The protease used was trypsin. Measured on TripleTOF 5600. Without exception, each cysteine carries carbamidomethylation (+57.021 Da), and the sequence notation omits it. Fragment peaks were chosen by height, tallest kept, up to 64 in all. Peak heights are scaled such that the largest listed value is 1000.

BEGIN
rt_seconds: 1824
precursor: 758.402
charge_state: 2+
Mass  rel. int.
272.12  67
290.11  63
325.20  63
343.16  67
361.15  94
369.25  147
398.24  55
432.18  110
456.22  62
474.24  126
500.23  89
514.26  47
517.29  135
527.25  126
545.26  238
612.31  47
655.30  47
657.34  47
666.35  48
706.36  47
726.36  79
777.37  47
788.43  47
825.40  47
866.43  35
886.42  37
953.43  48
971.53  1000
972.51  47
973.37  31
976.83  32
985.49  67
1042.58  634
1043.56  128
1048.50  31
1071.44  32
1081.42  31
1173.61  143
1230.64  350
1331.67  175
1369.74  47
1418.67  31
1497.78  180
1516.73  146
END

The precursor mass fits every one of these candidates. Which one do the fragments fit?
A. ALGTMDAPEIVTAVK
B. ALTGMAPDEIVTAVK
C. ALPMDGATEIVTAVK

B, i.e. ALTGMAPDEIVTAVK. Per candidate, the matched b and y ions number 7 for A, 10 for B and 4 for C.

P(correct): 0.99
Interpreted peaks:
mz,ion
971.53,y9
1042.58,y10
1173.61,y11
1230.64,y12
1331.67,y13
666.35,y13^2
474.24,b5
545.26,b6
886.42,b9
1369.74,b14
657.34,y13-18^2
456.22,b5-18
527.25,b6-18
517.29,a6
290.11,internal TGM
361.15,internal TGMA